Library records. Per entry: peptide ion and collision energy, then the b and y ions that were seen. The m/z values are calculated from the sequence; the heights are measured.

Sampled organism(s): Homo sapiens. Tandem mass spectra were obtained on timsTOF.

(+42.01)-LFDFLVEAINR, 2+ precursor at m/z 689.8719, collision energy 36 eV
289.162 8 y2
303.170 24 b2
402.246 21 y3
418.197 88 b3
473.283 21 y4
565.266 22 b4
602.326 100 y5
678.350 23 b5
701.394 82 y6
777.418 24 b6
814.478 48 y7
906.461 13 b7
961.547 46 y8
1076.573 52 y9
1223.642 18 y10

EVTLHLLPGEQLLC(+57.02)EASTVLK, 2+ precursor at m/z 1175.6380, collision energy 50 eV
229.118 98 b2
260.197 100 y2
547.345 58 y5
580.309 76 b5
693.393 76 b6
806.477 90 b7
907.455 47 y8
1657.883 63 y15

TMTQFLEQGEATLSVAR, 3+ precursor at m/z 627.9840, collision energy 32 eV
432.257 100 y4
462.202 55 b4
545.341 41 y5
646.388 50 y6
717.425 26 y7
722.354 17 b6
846.468 67 y8
851.397 29 b7
903.489 26 y9
979.455 45 b8
1031.548 19 y10
1420.743 22 y13

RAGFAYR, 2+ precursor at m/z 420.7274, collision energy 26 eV
285.167 48 b3
432.235 20 b4
503.272 85 b5
613.309 19 y5
666.336 68 b6
684.346 100 y6

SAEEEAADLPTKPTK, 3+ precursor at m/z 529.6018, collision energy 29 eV
288.119 28 b3
336.208 46 y6 2+
345.213 24 y3
392.750 31 y7 2+
417.162 15 b4
450.263 100 y8 2+
473.308 35 y4
521.301 88 y10 2+
546.204 40 b5
574.356 49 y5
585.822 28 y11 2+
617.241 22 b6
650.343 33 y12 2+
671.409 86 y6
714.865 59 y13 2+
750.383 12 y14 2+
784.493 19 y7
803.305 31 b8
899.520 26 y8
970.557 26 y9
1041.594 29 y10
1114.490 17 b11
1170.636 15 y11
1299.679 24 y12

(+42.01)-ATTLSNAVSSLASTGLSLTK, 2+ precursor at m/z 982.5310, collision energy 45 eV
248.160 62 y2
316.150 68 b3
361.245 42 y3
429.234 49 b4
448.277 88 y4
516.266 34 b5
561.361 39 y5
618.382 73 y6
630.309 21 b6
701.346 100 b7
719.430 32 y7
800.415 64 b8
806.462 60 y8
877.499 40 y9
887.447 21 b9
974.479 21 b10
990.583 59 y10
1077.615 22 y11
1087.563 30 b11
1158.600 54 b12
1164.647 51 y12
1263.715 28 y13
1334.753 21 y14
1448.796 18 y15
1535.828 36 y16